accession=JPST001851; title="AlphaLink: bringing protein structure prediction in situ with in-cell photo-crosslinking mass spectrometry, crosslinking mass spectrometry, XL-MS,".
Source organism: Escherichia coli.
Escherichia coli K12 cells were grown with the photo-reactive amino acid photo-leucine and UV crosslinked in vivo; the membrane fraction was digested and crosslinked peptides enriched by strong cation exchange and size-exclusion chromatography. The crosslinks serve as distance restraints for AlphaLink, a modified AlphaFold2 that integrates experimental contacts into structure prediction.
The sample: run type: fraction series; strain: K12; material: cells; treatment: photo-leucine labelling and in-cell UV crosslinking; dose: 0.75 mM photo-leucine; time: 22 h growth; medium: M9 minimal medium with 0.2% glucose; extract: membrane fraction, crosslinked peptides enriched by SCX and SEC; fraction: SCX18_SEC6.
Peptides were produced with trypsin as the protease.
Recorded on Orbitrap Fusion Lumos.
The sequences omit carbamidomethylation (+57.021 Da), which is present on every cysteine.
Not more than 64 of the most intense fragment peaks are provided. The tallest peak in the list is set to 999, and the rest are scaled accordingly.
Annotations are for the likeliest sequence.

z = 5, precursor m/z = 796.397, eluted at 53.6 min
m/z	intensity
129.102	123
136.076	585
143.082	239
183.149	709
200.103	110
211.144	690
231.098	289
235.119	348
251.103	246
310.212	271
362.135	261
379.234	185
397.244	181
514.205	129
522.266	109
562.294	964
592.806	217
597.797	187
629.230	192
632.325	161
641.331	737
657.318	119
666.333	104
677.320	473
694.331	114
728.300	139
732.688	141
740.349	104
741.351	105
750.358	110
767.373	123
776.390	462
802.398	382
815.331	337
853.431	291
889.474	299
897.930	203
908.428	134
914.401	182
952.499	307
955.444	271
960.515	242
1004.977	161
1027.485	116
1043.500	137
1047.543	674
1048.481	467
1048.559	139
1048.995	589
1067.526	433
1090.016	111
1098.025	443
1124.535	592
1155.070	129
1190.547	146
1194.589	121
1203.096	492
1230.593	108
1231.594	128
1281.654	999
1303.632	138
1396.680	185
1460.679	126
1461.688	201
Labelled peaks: 562.294 = y5; 677.320 = y6 +D; 776.390 = y7 +V; 889.474 = y8 +I; 960.515 = y9 +A; 1047.543 = y10 +S; 592.806 = y11^2+ +H; 1281.654 = y12 +P; 641.331 = y12^2+; 1396.680 = y13 +D; 767.373 = y14^2+ +H; 897.930 = y16^2+ +FN; 955.444 = y17^2+ +D; 1004.977 = y18^2+ +V; 1098.025 = y20^2+ +VS; 1203.096 = y22^2+ +PL; 802.398 = y22^3+; 143.082 = b2 +AA; 740.349 = b8; 853.431 = b9 +I; 952.499 = b10 +V; 1067.526 = b11 +D; 1230.593 = b12 +Y; 1460.679 = b14 +TE; 632.325 = y12-H2O^2+; 1194.589 = y22-NH3^2+; 657.318 = b13-H2O^2+; 183.149 = internal LP-CO; 200.103 = internal AQ; 211.144 = internal LP; 231.098 = internal TE; 235.119 = internal PH; 310.212 = internal PLV; 397.244 = internal PLVS; 514.205 = internal DFNH; 136.076 = imm(Y); 1231.594 = b12 M+1; 1461.688 = b14 M+1
Matches:
1. AAQGAFHGIVDYTELPLVSVDFNHDPHSAIVDGTQTR | 99%
Modified residues: none | Monoisotopic mass: 3976.9344 Da | Explained intensity: 71% | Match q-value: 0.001 | Species: Escherichia coli | Neutral mass: 3976.949 Da